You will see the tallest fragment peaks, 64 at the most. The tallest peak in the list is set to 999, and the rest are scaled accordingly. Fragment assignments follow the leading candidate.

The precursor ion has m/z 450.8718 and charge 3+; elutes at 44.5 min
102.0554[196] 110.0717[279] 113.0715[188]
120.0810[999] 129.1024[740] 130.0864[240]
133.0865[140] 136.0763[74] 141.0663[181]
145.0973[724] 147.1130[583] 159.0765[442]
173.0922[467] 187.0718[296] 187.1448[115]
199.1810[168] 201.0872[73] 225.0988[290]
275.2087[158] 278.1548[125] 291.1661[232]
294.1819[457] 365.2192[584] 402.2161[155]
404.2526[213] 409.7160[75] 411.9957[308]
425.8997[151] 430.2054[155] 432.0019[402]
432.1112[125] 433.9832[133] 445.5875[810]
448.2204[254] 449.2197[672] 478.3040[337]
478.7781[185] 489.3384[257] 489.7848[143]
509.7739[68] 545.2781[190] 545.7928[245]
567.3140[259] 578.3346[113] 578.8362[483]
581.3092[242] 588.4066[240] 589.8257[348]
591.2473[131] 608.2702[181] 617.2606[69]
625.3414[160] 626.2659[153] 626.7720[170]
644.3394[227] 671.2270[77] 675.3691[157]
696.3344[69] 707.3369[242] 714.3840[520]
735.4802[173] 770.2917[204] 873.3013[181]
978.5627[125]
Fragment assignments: 147.11 -> y1 +K, 294.18 -> y2 +F, 365.22 -> y3 +A, 478.30 -> y4 +L, 581.31 -> y5 +C, 696.33 -> y6 +D, 626.27 -> y11++, 770.29 -> b7, 873.30 -> b8 +C, 129.10 -> y1-H2O, 130.09 -> y1-NH3, 617.26 -> y11-H2O++, 102.06 -> immonium E, 110.07 -> immonium H, 120.08 -> immonium F, 626.77 -> y11++ isotope
Best match: VSHSEDDCLAFK, probability 99%
Formula: C57H87N15O21S
Precursor mass error: +1.0 ppm
Share of listed intensity explained: 32%
Cleavages seen: 7 of 11
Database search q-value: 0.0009
From protein: Complement C3 (C3, P01024)
Species: Homo sapiens
Order taken from the database: S2-D6

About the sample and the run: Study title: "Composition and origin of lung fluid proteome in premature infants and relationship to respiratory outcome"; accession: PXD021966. organism=Homo sapiens. Conditions of this sample: material: tracheal aspirate; clinical group: intubated premature infant with lung injury. The protein sample was treated with trypsin for digestion. Peptides were fragmented with HCD and the spectra were recorded on Q Exactive.